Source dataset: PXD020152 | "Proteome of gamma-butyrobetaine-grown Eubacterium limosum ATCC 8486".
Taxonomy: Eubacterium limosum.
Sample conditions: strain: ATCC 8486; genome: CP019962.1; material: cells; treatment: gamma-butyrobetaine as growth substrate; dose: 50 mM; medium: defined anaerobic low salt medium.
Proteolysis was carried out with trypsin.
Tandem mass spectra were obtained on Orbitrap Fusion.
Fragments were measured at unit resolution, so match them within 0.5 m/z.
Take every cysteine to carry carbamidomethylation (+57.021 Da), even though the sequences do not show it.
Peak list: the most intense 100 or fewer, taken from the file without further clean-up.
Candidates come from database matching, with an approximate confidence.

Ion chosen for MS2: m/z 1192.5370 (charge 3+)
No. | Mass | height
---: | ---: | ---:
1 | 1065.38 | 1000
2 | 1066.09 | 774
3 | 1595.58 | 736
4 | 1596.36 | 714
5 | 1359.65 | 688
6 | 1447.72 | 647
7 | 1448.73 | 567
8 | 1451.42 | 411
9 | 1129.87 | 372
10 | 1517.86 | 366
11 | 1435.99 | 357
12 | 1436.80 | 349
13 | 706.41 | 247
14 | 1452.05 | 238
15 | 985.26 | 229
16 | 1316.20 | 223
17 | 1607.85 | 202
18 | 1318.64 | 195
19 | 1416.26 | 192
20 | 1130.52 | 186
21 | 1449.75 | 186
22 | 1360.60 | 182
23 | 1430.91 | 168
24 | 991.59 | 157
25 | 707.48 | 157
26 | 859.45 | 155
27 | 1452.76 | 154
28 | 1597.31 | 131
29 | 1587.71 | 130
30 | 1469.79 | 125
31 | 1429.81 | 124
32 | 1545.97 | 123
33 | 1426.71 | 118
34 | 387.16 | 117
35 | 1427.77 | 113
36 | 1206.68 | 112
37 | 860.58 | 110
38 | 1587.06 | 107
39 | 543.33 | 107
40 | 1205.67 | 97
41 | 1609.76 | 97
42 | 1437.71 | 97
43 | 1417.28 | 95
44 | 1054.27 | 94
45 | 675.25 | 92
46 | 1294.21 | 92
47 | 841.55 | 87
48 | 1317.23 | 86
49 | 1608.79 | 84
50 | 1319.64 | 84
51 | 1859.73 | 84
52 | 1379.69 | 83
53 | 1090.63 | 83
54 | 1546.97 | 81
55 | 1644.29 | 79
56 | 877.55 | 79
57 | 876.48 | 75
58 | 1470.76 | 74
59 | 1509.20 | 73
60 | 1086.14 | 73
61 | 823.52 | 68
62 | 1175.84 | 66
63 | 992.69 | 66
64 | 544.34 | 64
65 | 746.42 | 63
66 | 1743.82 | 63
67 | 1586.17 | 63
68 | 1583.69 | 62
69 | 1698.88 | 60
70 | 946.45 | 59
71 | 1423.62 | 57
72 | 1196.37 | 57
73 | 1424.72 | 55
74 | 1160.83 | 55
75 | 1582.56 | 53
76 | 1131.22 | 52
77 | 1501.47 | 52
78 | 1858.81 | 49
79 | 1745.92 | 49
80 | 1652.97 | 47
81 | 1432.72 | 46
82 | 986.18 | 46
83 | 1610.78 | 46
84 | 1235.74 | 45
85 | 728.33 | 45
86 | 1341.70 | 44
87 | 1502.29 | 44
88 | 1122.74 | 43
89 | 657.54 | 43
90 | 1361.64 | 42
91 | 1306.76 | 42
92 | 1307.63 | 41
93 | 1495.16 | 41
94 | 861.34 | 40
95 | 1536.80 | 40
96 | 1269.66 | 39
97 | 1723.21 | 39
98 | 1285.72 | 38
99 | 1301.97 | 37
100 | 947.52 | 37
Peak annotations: y3 = 387.16, y5 = 543.33, y6 = 706.41, y8 = 876.48, y9 = 991.59, y10 = 1090.63, y11 = 1205.67, y13 = 1469.79, y17^2 = 985.26, y18^2 = 1065.38, y19^2 = 1129.87, y21^2 = 1235.74, y25^2 = 1451.42, b8 = 675.25, b9 = 746.42, b10 = 859.45, b11 = 946.45, b14 = 1318.64, b15 = 1447.72, b16 = 1607.85, b20^2 = 1054.27, b27^2 = 1435.99, b29^2 = 1545.97, b30^2 = 1595.58, b31^2 = 1652.97, y13-NH3 = 1452.76, b9-H2O = 728.33, b10-H2O = 841.55, b25-H2O^2 = 1341.70, b27-H2O^2 = 1426.71, b10+i = 860.58, b11+i = 947.52, y9+i = 992.69, b14+i = 1319.64, b15+i = 1448.73, y13+i = 1470.76, b16+i = 1608.79
Best hit: GGSDTSAVALSCVLECPCEIYTDVDGIYGVDPR
Confidence: 99%
Modified residues: only the fixed ones; Molecular formula: C150H235N39O56S3; Calculated monoisotopic mass: 3574.5902 Da; Bonds covered: 18 of 32; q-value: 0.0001; Stretches of unproven order: G1-V8, V13-L14, P17-I20, Y21-T22, G26-I27, P32-R33